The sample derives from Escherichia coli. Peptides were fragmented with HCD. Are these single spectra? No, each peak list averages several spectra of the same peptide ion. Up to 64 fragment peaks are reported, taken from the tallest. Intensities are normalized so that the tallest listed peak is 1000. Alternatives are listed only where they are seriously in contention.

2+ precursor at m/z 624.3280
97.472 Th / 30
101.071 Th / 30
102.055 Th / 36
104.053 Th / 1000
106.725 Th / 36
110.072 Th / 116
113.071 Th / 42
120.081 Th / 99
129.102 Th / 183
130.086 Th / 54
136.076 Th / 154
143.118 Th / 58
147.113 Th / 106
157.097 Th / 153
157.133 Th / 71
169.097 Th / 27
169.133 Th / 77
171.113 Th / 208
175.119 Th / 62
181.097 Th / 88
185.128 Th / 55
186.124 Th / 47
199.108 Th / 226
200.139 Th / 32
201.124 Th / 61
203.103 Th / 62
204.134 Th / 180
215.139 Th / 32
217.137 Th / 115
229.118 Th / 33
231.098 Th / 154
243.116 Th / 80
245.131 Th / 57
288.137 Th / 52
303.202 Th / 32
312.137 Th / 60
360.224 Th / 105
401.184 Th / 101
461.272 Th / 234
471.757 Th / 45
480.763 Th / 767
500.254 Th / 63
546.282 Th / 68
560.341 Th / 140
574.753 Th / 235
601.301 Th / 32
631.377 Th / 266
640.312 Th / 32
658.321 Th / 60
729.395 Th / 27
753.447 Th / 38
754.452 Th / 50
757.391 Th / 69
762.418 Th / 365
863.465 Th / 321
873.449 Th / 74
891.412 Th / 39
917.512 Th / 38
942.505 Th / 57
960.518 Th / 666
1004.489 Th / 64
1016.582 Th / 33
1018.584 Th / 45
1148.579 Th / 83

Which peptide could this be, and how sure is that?
- VGMPTMAVTGVGK | 99%

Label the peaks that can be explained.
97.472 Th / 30 unassigned
101.071 Th / 30 unassigned
102.055 Th / 36 unassigned
104.053 Th / 1000 immonium M
106.725 Th / 36 unassigned
110.072 Th / 116 unassigned
113.071 Th / 42 unassigned
120.081 Th / 99 unassigned
129.102 Th / 183 a2
130.086 Th / 54 y1-NH3
136.076 Th / 154 unassigned
143.118 Th / 58 int(AV-CO)
147.113 Th / 106 y1
157.097 Th / 153 b2
157.133 Th / 71 unassigned
169.097 Th / 27 unassigned
169.133 Th / 77 unassigned
171.113 Th / 208 int(AV)
175.119 Th / 62 unassigned
181.097 Th / 88 int(PT-H2O)
185.128 Th / 55 unassigned
186.124 Th / 47 y2-H2O
199.108 Th / 226 int(PT)
200.139 Th / 32 unassigned
201.124 Th / 61 int(VT)
203.103 Th / 62 unassigned
204.134 Th / 180 y2
215.139 Th / 32 unassigned
217.137 Th / 115 unassigned
229.118 Th / 33 unassigned
231.098 Th / 154 unassigned
243.116 Th / 80 unassigned
245.131 Th / 57 unassigned
288.137 Th / 52 b3
303.202 Th / 32 y3
312.137 Th / 60 unassigned
360.224 Th / 105 y4
401.184 Th / 101 int(PTMA)
461.272 Th / 234 y5
471.757 Th / 45 y10-H2O++
480.763 Th / 767 y10++
500.254 Th / 63 int(PTMAV)
546.282 Th / 68 y11++
560.341 Th / 140 y6
574.753 Th / 235 unassigned
601.301 Th / 32 int(PTMAVT)
631.377 Th / 266 y7
640.312 Th / 32 unassigned
658.321 Th / 60 unassigned
729.395 Th / 27 unassigned
753.447 Th / 38 unassigned
754.452 Th / 50 unassigned
757.391 Th / 69 unassigned
762.418 Th / 365 y8
863.465 Th / 321 y9
873.449 Th / 74 unassigned
891.412 Th / 39 unassigned
917.512 Th / 38 unassigned
942.505 Th / 57 y10-H2O
960.518 Th / 666 y10
1004.489 Th / 64 unassigned
1016.582 Th / 33 unassigned
1018.584 Th / 45 unassigned
1148.579 Th / 83 y12

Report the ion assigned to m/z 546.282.
The ion observed at m/z 546.282 is y11++. It represents the last 11 residues (MPTMAVTGVGK), charge 2+.

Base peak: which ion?
The ion immonium M accounts for m/z 104.053: the immonium ion of methionine.

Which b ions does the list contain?
b2 and b3.

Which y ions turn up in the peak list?
y1, y2, y3, y4, y5, y6, y7, y8, y9, y10, y11 and y12.